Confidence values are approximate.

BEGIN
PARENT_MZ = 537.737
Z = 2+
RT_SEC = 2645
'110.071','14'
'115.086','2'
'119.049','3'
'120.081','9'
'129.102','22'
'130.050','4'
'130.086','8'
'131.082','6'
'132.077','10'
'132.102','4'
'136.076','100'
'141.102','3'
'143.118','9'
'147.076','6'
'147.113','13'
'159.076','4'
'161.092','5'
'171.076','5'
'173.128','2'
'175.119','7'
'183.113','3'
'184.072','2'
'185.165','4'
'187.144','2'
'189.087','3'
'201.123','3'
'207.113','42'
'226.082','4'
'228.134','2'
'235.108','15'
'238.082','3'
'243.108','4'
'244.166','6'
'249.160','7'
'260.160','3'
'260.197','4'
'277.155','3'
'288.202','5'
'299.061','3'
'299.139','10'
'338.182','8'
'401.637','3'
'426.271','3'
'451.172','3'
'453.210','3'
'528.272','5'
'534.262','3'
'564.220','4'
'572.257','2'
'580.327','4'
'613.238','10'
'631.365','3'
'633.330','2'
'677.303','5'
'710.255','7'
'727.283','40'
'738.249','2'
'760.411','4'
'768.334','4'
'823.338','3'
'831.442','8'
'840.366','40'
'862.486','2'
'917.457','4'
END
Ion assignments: 136.076: Imm-Y | 207.113: a2 | 727.283: y5 | 840.366: y6 | 235.108: b2 | 613.238: y4 | 338.182: y2 | 710.255: y5-NH3 | 249.160: int YL-CO | 277.155: int YL | 453.210: y3 | 823.338: y6-NH3 | 228.134: int LN
Proposed peptide: AYLNC[Carbamidomethyl]DRY (99%)
PTMs: carbamidomethylation on C5; Formula: C46H67N13O15S; Monoisotopic mass: 1073.4600 Da; Share of listed intensity explained: 52%; Bonds covered: 5 of 7; From protein: Rod cGMP-specific 3',5'-cyclic phosphodiesterase subunit beta (PDE6B, P23439); Taxon: Bos taurus; Precursor neutral mass: 1073.459 Da; Peptide ends: one end was not made by the enzyme; Order taken from the database: A1-Y2, R7-Y8

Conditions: The sample was taken from Bos taurus. Limited proteolysis coupled to mass spectrometry (LiP-MS) was used to map structural changes in the rod cyclic nucleotide-gated channel when it binds calmodulin, directly in native bovine rod outer segment membranes. Membrane suspensions were incubated with increasing amounts of calmodulin (0-3 ug) and briefly digested with proteinase K (LiP), or mock-treated with water as trypsin-only controls, in quadruplicates. Sample conditions: material: rod outer segment membranes. Protein cleavage by trypsin. MS instrument: Orbitrap Exploris 480 | fragmentation: HCD.